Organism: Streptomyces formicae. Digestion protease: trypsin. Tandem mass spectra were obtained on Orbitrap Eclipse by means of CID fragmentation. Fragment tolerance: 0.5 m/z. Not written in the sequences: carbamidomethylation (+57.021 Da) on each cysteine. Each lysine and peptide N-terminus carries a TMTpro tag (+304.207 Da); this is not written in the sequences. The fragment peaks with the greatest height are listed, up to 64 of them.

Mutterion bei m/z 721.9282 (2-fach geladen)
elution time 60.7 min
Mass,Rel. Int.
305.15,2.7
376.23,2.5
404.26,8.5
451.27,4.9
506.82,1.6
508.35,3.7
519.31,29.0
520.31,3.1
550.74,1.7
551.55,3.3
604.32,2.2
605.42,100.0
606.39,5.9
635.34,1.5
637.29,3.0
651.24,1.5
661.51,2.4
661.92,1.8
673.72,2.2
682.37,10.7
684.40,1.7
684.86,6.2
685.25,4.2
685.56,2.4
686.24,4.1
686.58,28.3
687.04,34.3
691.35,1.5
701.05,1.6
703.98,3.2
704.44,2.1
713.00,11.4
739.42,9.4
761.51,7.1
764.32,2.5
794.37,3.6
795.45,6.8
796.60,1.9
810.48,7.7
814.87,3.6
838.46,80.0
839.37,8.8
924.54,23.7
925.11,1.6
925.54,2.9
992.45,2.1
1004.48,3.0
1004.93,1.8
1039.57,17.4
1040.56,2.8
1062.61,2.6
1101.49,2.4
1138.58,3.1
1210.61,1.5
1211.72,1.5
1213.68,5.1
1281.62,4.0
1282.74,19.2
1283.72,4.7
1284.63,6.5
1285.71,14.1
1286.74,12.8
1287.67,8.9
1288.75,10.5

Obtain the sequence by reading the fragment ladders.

The precursor is at m/z 721.9282, its charge is 2+, and its neutral mass is 1441.842 Da.

y-ion series, C-terminus onward, starting at 19.018 (water plus a proton):
y1 451.27: +432.25 = K(+304.21)
y2 508.35: +57.08 = G
y3 605.42: +97.07 = P
y4 704.44: +99.02 = V
y5 761.51: +57.07 = G
y6 924.54: +163.03 = Y
y7 1039.57: +115.03 = D
The whole peptide (MH+) lies 403.28 above the last y ion, matching V with the terminal +304.21

Starting from a proton (1.007), the b series reads from the N-terminus:
b1 404.26: +403.25 = V with the terminal +304.21
b2 519.31: +115.05 = D
b3 682.37: +163.06 = Y
b4 739.42: +57.05 = G
b5 838.46: +99.04 = V
b7 992.45: +153.99 = a gap that may be G + P (this step gives no order)
MH+ less water exceeds the last b ion by 432.39, corresponding to K(+304.21)

Sequence matched: VDYGVPGK (theoretical mass 1441.843 Da).

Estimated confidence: 0.99
Ions assigned:
mz,ion
376.23,a1
404.26,b1
451.27,y1
508.35,y2
519.31,b2
605.42,y3
606.39,y3 iso1
682.37,b3
704.44,y4
713.00,p-H2O^2
739.42,b4
761.51,y5
810.48,a5
838.46,b5
839.37,b5 iso1
924.54,y6
992.45,b7
1039.57,y7
1040.56,y7 iso1